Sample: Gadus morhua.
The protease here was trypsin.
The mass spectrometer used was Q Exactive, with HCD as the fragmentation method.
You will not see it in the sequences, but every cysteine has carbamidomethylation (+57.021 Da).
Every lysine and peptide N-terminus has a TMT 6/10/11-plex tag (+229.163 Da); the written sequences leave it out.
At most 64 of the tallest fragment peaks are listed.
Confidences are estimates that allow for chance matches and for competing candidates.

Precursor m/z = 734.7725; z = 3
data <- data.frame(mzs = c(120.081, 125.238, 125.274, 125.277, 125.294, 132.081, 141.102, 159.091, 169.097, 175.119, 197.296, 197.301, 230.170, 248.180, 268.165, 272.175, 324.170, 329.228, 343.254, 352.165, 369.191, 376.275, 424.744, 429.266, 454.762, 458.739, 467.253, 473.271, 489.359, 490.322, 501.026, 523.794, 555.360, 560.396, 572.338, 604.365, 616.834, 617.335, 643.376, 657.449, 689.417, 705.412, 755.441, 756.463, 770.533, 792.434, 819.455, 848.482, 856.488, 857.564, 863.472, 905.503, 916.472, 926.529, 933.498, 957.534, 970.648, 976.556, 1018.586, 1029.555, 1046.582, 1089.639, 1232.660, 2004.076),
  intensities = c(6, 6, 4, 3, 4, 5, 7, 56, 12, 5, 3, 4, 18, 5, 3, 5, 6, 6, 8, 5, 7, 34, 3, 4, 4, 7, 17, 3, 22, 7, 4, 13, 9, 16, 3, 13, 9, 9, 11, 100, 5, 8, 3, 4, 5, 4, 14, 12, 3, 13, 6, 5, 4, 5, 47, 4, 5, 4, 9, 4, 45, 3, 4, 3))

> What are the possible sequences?
IFNTNNLWISLPAIK
Confidence in the match: secure

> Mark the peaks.
imm. F (120.081) | internal PA-CO (141.102) | imm. W (159.091) | internal PA (169.097) | whole tag (230.170) | y4++ (329.228) | b1+ (343.254) | y1+ (376.275) | y2+ (489.359) | b2+ (490.322) | y3+ (560.396) | b3+ (604.365) | y4+ (657.449) | b4+ (705.412) | y5+ (770.533) | b5+ (819.455) | y13-NH3++ (848.482) | y6+ (857.564) | a6+ (905.503) | b6-NH3+ (916.472) | b6+ (933.498) | y7+ (970.648) | a7+ (1018.586) | b7-NH3+ (1029.555) | b7+ (1046.582) | b8+ (1232.660)

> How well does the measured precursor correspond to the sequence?
Taking 734.7732 as the calculated m/z, the error equals -1.0 ppm.

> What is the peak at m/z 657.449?
m/z 657.449 is identified as y4+, representing the last 4 residues (PAIK), charge 1+.

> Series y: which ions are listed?
y1, y2, y3, y4, y5, y6 and y7.

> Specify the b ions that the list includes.
b1, b2, b3, b4, b5, b6, b7 and b8.